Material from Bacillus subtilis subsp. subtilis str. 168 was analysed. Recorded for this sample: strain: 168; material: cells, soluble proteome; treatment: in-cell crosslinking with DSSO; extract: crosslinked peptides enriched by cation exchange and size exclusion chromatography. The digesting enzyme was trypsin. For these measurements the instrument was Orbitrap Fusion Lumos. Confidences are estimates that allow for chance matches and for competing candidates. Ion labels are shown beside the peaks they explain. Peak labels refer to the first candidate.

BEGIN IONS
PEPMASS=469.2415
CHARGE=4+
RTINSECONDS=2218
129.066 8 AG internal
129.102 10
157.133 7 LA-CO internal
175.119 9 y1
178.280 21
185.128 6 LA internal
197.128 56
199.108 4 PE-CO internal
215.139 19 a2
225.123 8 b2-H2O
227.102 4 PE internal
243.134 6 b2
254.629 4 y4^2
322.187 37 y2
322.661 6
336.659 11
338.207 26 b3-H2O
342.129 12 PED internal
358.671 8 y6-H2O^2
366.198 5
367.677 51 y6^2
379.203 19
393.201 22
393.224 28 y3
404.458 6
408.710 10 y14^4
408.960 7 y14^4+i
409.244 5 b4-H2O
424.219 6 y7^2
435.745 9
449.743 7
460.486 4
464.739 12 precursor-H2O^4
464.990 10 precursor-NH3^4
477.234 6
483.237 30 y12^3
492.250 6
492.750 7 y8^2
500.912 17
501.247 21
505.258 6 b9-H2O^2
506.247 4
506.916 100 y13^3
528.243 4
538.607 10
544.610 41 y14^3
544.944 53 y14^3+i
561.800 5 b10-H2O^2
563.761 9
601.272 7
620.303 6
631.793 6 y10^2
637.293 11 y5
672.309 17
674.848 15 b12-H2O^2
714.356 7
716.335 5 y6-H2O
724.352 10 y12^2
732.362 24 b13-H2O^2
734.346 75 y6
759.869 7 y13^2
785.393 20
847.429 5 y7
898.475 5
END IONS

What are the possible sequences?
1. EILAGKYDHLPEDAFR: 99%